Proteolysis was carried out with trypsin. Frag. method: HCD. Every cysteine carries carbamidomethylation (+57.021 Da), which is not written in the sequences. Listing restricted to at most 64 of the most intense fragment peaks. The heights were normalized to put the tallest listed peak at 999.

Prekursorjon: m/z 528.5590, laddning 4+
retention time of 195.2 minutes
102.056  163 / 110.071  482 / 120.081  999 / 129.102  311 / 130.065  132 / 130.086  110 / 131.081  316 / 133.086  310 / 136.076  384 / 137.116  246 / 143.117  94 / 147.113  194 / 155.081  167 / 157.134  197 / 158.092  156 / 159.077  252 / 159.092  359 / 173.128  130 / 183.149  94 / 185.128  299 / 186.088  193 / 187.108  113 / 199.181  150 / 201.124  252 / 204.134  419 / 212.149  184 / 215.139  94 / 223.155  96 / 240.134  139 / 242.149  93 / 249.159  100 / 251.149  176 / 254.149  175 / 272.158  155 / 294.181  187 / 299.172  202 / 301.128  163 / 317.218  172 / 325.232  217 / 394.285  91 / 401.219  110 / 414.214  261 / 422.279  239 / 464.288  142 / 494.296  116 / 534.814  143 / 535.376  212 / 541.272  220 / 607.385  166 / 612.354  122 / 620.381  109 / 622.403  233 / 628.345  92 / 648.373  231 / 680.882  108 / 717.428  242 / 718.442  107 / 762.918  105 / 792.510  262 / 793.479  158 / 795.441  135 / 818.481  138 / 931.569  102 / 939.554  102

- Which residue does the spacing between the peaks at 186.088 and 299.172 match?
  The spacing comes out at 113.084. That corresponds to leucine or isoleucine (L/I), residue mass 113.084.

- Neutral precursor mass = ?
  The value is 2110.207 Da, the product of (m/z − 1.00728) and 4.

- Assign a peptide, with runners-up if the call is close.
  NALQNIILYHLTPGVFIGK
Estimated confidence: 99%

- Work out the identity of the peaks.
  Imm-H at 110.071, Imm-F at 120.081, y1-H2O at 129.102, y1-NH3 at 130.086, Imm-Y at 136.076, y1 at 147.113, a2 at 158.092, b2 at 186.088, y2-NH3 at 187.108, y2 at 204.134, PGV internal at 254.149, b3 at 299.172, y3 at 317.218, PGVF internal at 401.219, LYH internal at 414.214, y4 at 464.288, y10++ at 534.814, b5 at 541.272, y6 at 620.381, y7 at 717.428, y8 at 818.481, y9 at 931.569

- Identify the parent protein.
  Periostin (POSTN, Q15063), residues 557 to 575.